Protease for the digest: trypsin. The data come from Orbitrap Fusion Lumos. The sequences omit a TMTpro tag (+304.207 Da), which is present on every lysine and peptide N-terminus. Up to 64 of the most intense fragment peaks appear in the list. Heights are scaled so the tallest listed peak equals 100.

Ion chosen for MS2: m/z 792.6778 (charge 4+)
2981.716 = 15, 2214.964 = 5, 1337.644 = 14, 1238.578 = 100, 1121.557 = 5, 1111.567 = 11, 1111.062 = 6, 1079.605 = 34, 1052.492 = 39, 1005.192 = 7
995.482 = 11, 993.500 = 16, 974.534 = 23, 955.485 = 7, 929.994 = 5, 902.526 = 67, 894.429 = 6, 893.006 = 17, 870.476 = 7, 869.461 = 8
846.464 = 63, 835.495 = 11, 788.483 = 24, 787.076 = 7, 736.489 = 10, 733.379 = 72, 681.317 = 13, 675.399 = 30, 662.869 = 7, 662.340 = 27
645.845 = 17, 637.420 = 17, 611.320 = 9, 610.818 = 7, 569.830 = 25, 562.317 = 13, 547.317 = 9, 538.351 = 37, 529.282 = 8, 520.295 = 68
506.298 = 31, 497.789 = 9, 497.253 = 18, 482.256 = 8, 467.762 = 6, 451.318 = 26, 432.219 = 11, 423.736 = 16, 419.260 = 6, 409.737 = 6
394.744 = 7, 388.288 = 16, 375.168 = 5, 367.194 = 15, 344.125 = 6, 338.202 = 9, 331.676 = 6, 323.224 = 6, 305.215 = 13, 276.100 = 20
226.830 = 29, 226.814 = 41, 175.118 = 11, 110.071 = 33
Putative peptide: NAGDAIM(+15.99)QVYDGTKPMDVVSK
Estimated probability: 0.99
Modified residues: oxidation on M7
Formula: C119[13C]21H230N28[15N]6O43S2
Cleavages seen: 15 of 20
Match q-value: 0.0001
Observed mass: 3166.682 Da
Stretches of unproven order: A2-G3, G12-K14, P15-D17
Marked peaks: y1 +K (451.318), y2 +S (538.351), y3 +V (637.420), y4 +V (736.489), y7 +PMD (1079.605), y10^2 +GTK (835.495), y11^2 +D (893.006), y12^2 +Y (974.534), b1 +N (419.260), b3 +AG (547.317), b4 +D (662.340), b5 +A (733.379), b6 +I (846.464), b7 +M(+15.99) (993.500), b8 +Q (1121.557), internal PMD (344.125), internal M(+15.99)QV (375.168), whole tag (305.215)
Probably co-isolated: EQLLNHVWGTNVYVEDR, 3+, precursor 792.75. Ions: y1 (175.118), b2 (562.317), b3 (675.399), y5 (681.317), b4 (788.483), y7 (894.429), b5 (902.526), y8 (995.482), y9 (1052.492), y10 (1238.578), y11 (1337.644)